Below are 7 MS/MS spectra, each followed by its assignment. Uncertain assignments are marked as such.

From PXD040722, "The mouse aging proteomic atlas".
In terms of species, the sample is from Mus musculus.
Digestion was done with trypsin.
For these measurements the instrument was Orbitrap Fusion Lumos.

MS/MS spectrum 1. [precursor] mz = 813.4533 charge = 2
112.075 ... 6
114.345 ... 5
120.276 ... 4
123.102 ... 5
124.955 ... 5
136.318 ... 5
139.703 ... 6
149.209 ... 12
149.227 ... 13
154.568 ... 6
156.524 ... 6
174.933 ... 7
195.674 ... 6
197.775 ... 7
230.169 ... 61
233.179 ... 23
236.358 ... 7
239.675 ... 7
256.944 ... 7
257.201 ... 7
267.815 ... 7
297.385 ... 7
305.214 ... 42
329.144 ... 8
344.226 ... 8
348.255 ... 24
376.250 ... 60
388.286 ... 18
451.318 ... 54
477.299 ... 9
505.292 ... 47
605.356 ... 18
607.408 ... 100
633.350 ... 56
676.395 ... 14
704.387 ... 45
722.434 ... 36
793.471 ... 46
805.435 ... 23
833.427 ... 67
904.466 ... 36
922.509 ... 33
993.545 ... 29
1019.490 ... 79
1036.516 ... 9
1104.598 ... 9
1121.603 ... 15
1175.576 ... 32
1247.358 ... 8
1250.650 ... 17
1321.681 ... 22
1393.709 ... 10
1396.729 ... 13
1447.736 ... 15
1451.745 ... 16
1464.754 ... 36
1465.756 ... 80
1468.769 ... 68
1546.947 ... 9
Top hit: [TMTpro]-AEQAEAE[Methyl]QK[TMTpro]
Conf.: 0.90
Chemical formula: C57[13C]14H118N14[15N]4O24 | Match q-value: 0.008 | Neutral mass: 1624.892 Da
Matched peaks:
451.318 y1
722.434 y3
793.471 y4
922.509 y5
993.545 y6
1121.603 y7
1250.650 y8
376.250 b1
505.292 b2
633.350 b3
704.387 b4
833.427 b5
904.466 b6
1175.576 b8
348.255 a1
477.299 a2
605.356 a3
676.395 a4
805.435 a5
329.144 EQA internal
305.214 intact tag

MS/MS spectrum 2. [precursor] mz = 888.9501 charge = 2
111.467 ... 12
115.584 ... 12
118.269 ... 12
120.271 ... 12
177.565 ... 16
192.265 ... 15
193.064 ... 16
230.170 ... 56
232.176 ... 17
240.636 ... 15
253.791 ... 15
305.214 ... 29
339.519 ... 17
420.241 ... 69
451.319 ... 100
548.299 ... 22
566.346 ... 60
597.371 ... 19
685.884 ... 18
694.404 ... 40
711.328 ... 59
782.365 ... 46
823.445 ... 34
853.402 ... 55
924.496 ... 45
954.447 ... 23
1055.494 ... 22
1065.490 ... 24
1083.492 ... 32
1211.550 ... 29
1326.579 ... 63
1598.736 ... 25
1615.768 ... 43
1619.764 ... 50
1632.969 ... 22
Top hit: [TMTpro]-DQM[Dioxidation]AATEQDK[TMTpro]
Conf.: 0.90
Chemical formula: C60[13C]14H123N15[15N]4O28S | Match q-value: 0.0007 | Neutral mass: 1775.886 Da
Matched peaks:
451.319 y1
566.346 y2
694.404 y3
823.445 y4
924.496 y5
420.241 b1
548.299 b2
711.328 b3
782.365 b4
853.402 b5
954.447 b6
1083.492 b7
1211.550 b8
1326.579 b9
1065.490 b7-H2O
1055.494 a7
305.214 intact tag

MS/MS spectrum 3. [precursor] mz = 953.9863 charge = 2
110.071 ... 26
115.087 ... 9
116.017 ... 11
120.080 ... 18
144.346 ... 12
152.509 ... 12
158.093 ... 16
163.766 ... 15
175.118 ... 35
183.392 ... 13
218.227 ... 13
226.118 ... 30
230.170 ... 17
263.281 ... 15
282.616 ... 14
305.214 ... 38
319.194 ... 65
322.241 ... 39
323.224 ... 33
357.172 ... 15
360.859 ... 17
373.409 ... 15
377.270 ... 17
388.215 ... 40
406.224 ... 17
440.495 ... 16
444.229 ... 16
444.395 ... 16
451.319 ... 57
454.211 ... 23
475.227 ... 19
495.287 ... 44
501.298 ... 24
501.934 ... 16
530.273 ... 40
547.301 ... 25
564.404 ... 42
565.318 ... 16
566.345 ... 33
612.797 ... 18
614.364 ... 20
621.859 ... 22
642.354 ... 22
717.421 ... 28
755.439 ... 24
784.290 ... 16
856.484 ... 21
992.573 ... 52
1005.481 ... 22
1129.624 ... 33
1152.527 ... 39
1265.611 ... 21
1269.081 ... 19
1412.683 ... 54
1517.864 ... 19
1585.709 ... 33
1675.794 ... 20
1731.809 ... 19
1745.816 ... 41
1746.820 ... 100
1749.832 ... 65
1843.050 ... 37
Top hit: [+304.2071]-W[+3.9949]FLTC[+45.9877]INQPQFR
Conf.: 0.40
Competing matches: another sequence or form, probability 0.60
Neutral mass: 1905.958 Da
Matched peaks:
175.118 y1
547.301 y4
1152.527 y9
1265.611 y10
1412.683 y11
495.287 b1
642.354 b2
755.439 b3
856.484 b4
1005.481 b5
158.093 y1-NH3
530.273 y4-NH3
614.364 a2
120.080 immonium F
305.214 intact tag

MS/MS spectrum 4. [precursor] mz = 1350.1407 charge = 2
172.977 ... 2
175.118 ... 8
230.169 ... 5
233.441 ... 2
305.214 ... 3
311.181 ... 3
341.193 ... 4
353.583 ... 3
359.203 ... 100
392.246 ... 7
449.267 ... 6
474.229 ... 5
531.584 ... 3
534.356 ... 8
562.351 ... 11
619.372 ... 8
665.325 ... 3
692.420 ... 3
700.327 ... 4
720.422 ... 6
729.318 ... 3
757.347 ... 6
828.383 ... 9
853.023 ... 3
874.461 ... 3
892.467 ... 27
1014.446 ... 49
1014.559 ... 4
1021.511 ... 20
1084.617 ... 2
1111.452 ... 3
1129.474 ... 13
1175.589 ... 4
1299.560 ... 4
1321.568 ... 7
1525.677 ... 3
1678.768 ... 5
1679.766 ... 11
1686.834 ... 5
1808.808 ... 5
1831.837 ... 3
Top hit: [TMTpro]-SGIGTGDEPGPQGLN[Deamidated]GEAGPEDPSR
Conf.: 0.99
Chemical formula: C105[13C]7H176N30[15N]2O45 | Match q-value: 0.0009 | Neutral mass: 2698.267 Da
Matched peaks:
175.118 y1
359.203 y3
474.229 y4
700.327 y6
757.347 y7
828.383 y8
1014.446 y10
1129.474 y11
1678.768 y17
392.246 b1
449.267 b2
562.351 b3
619.372 b4
720.422 b5
892.467 b7
1021.511 b8
1175.589 b10
341.193 y3-H2O
874.461 b7-H2O
534.356 a3
692.420 a5
305.214 intact tag

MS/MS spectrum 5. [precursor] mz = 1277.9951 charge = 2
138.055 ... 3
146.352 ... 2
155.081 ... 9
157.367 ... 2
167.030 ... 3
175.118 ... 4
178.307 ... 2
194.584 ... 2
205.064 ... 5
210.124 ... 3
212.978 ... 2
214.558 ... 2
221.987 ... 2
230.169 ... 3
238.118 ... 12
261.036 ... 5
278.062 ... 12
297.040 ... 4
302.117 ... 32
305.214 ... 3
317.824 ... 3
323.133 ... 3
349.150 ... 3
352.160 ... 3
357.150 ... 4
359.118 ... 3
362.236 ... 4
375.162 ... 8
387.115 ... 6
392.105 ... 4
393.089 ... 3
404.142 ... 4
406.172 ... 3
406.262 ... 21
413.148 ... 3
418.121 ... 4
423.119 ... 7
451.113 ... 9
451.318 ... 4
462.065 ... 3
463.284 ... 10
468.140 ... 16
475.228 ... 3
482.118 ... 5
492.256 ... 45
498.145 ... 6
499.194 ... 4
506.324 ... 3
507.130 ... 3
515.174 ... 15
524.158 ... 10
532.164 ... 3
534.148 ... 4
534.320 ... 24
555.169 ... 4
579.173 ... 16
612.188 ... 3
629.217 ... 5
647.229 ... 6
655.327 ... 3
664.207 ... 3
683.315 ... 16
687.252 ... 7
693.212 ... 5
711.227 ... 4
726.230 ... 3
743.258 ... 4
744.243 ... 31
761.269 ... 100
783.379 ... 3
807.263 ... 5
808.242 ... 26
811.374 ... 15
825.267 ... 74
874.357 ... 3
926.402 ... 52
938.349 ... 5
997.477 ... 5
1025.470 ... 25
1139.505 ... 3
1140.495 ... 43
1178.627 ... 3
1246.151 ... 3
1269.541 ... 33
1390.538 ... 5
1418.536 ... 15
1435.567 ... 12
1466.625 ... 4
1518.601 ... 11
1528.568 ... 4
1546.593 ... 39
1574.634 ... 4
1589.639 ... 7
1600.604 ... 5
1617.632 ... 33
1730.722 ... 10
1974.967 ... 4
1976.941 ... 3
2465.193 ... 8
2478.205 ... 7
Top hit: [+304.2071]-TGAC[+45.9877]QDVDEC[+45.9877]QAIP[+15.9949]GMC[+45.9877]QGGN
Conf.: 0.80
Competing matches: [+304.2071]-TGAC[+45.9877]QDVDEC[+45.9877]QAIPGM[+15.9949]C[+45.9877]QGGN, probability 0.10
Neutral mass: 2553.976 Da
Matched peaks for the leading candidate:
375.162 y4
524.158 y5
825.267 y8
938.349 y9
406.262 b1
463.284 b2
534.320 b3
683.315 b4
811.374 b5
926.402 b6
1025.470 b7
1140.495 b8
1269.541 b9
1418.536 b10
1546.593 b11
1617.632 b12
1730.722 b13
357.150 y4-H2O
507.130 y5-NH3
808.242 y8-NH3
1600.604 b12-NH3
506.324 a3
783.379 a5
997.477 a7
1390.538 a10
1518.601 a11
1589.639 a12
278.062 C[+45.9877]Q internal
302.117 P[+15.9949]GM internal
392.105 C[+45.9877]QGG internal
393.089 C[+45.9877]QD internal
451.113 P[+15.9949]GMC[+45.9877] internal
579.173 P[+15.9949]GMC[+45.9877]Q internal
305.214 intact tag

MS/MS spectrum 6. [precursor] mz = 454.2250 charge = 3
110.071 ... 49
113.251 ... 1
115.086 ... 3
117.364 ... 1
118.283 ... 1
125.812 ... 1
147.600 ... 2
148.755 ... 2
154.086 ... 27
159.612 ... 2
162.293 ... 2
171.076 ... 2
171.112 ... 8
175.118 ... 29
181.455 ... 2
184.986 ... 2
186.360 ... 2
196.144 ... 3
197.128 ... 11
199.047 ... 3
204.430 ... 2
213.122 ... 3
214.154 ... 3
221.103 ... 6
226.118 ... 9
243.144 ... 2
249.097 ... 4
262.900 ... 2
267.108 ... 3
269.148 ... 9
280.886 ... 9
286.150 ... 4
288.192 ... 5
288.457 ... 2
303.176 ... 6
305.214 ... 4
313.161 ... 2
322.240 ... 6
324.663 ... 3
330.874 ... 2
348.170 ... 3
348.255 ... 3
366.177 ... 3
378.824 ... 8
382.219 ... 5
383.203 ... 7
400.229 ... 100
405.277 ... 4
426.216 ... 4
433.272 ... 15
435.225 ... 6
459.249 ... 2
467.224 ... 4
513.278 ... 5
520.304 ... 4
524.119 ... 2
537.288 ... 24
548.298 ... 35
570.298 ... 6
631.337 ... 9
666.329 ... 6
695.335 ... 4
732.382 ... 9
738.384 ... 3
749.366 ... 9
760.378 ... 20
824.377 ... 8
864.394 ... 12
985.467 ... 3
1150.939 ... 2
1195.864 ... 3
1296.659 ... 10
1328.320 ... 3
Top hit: [TMTpro]-QDM[Oxidation]EHPQR
Conf.: 0.99
Chemical formula: C49[13C]7H90N16[15N]2O19S | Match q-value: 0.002 | Neutral mass: 1359.653 Da
Matched peaks:
175.118 y1
303.176 y2
400.229 y3
537.288 y4
269.148 y4 2+
666.329 y5
433.272 b1
548.298 b2
695.335 b3
824.377 b4
286.150 y2-NH3
382.219 y3-H2O
383.203 y3-NH3
324.663 y5-H2O 2+
749.366 y6-CH4SO
864.394 y7-CH4SO
631.337 b3-CH4SO
760.378 b4-CH4SO
405.277 a1
520.304 a2
226.118 PQ internal
249.097 EH-H2O internal
267.108 EH internal
110.071 immonium H
305.214 intact tag

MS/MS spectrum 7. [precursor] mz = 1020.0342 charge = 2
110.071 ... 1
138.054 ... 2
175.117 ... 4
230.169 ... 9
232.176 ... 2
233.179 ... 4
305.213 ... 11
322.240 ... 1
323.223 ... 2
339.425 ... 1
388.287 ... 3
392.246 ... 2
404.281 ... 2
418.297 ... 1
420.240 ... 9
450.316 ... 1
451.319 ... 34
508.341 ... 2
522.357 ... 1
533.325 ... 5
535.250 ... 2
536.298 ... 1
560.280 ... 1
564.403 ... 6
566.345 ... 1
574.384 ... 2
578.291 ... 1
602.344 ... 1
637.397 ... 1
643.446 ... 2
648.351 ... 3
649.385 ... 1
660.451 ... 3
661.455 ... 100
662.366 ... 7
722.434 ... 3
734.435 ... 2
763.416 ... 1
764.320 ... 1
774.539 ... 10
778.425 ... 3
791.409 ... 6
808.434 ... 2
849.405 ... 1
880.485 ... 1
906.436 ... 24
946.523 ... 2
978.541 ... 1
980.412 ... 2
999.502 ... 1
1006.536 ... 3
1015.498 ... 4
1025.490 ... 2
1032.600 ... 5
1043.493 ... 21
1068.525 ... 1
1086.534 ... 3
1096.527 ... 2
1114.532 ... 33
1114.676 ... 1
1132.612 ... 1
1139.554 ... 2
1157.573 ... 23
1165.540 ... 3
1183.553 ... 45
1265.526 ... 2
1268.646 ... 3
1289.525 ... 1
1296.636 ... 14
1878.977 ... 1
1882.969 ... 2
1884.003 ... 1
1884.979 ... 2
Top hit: [+304.2071]-DLEEDHAC[+45.9877]IPIK[+304.2071] selected as M+2
Conf.: 0.90
Neutral mass: 2038.054 Da (M+2 peak)
Matched peaks:
451.319 y1
564.403 y2
661.455 y3
774.539 y4
420.240 b1
533.325 b2
662.366 b3
791.409 b4
906.436 b5
1043.493 b6
1114.532 b7
643.446 y3-H2O
1025.490 b6-H2O
1096.527 b7-H2O
392.246 a1
763.416 a4
1015.498 a6
1086.534 a7
110.071 immonium H
305.213 intact tag